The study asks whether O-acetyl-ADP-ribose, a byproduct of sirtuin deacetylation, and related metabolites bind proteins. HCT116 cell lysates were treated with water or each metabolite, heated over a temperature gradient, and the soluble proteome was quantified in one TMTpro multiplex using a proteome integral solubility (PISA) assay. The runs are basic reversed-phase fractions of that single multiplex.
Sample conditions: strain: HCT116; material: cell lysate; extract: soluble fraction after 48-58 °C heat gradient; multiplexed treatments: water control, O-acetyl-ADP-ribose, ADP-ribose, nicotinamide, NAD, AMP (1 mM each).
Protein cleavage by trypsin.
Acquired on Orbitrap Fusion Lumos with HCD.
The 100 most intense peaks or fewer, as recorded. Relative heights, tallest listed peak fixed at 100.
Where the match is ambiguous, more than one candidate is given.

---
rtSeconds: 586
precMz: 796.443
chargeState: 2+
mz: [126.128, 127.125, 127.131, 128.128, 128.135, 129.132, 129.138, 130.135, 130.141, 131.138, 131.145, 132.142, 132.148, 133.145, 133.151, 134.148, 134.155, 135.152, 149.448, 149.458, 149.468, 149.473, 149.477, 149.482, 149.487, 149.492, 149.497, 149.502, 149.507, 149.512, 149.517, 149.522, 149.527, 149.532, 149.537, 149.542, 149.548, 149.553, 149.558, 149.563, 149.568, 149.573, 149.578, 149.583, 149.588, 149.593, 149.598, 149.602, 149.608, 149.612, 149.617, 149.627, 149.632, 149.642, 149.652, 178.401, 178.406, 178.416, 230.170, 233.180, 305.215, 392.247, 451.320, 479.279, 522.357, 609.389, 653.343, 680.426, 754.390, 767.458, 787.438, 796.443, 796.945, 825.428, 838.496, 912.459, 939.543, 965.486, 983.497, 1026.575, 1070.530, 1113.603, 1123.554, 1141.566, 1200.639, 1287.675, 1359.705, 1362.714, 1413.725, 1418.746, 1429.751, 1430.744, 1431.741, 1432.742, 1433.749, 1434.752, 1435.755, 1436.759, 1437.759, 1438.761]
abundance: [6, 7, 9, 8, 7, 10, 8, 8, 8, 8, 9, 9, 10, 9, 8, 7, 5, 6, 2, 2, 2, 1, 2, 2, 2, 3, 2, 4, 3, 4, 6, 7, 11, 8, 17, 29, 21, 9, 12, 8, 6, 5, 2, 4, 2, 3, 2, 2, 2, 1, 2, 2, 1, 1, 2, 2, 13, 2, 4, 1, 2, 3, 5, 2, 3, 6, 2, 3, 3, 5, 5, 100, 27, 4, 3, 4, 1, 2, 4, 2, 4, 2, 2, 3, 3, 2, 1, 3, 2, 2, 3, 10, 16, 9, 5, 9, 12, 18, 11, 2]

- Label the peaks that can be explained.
  451.320: y1
522.357: y2
609.389: y3
680.426: y4
767.458: y5
838.496: y6
939.543: y7
1026.575: y8
1113.603: y9
1200.639: y10
392.247: b1
479.279: b2
653.343: b4
754.390: b5
825.428: b6
912.459: b7
983.497: b8
1070.530: b9
1141.566: b10
965.486: b8-H2O
1123.554: b10-H2O
787.438: prec-H2O^2+
796.443: prec^2+
305.215: cleaved tag
126.128: reporter
127.125: reporter
127.131: reporter
128.128: reporter
128.135: reporter
129.132: reporter
129.138: reporter
130.135: reporter
130.141: reporter
131.138: reporter
131.145: reporter
132.142: reporter
132.148: reporter
133.145: reporter
133.151: reporter
134.148: reporter
134.155: reporter
135.152: reporter
796.945: prec^2+ isotope

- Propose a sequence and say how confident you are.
  [+304.2071]-SSSSTASASAK[+304.2071]
Match probability: 0.99